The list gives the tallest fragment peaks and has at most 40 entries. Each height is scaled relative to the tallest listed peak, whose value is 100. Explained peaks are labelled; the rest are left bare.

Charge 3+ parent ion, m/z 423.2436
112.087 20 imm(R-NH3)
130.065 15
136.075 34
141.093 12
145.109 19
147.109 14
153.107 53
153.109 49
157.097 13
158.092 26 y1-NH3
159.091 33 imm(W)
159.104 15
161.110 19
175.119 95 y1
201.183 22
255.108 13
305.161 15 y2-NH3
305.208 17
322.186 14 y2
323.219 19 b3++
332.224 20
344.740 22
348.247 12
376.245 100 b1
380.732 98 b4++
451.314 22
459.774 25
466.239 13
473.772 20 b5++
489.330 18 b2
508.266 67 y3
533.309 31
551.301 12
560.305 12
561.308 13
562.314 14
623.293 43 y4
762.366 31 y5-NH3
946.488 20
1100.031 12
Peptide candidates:
1. (+304.21)-AIRDWFR - very high
Elemental formula: C52[13C]7H90N17[15N]O13 | Calculated mass: 1266.7140 Da | Intensity explained: 53% | Measured neutral mass: 1266.709 Da

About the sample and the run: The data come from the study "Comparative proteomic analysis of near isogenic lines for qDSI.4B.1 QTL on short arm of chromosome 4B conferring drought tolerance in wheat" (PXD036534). Species: Triticum aestivum. Recorded for this sample: strain: near-isogenic line pair qDSI.4B.1-8; material: flag leaf; time: 7 days after anthesis; fraction: 8. Protease used: trypsin. Mass spectrometer used: Q Exactive HF.